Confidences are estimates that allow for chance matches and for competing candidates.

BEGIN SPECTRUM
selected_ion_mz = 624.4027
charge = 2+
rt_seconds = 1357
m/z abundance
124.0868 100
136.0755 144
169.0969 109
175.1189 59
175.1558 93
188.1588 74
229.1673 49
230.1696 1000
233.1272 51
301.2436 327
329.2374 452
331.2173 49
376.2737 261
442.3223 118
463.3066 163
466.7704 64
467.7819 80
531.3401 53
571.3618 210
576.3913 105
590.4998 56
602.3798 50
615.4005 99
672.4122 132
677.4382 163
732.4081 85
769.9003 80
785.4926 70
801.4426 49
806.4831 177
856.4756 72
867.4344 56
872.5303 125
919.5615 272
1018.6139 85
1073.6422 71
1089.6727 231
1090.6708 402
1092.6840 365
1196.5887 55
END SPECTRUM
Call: (tmt)-VLETLSK(tmt), medium; (tmt)-VIETLSK(tmt), very low
These differ only by I and L, which have the same mass.
Precursor neutral mass: 1246.791 Da
Peak labels (best match):
  230.1696 tag ion
  329.2374 b1
  301.2436 a1
  919.5615 y6
  376.2737 y1
  571.3618 b3
  806.4831 y5
  677.4382 y4
  463.3066 y2
  672.4122 b4
  872.5303 b6
  442.3223 b2
  576.3913 y3
  615.4005 p-H2O^2+
  785.4926 b5

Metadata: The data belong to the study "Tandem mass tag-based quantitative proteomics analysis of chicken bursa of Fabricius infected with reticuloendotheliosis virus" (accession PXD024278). The biological material was derived from Gallus gallus. Experimental condition: strain: specific-pathogen-free chicken; material: bursa of Fabricius; fraction: 5. The peptides result from digestion with trypsin. MS2 spectra: HCD, acquired on Q Exactive Plus.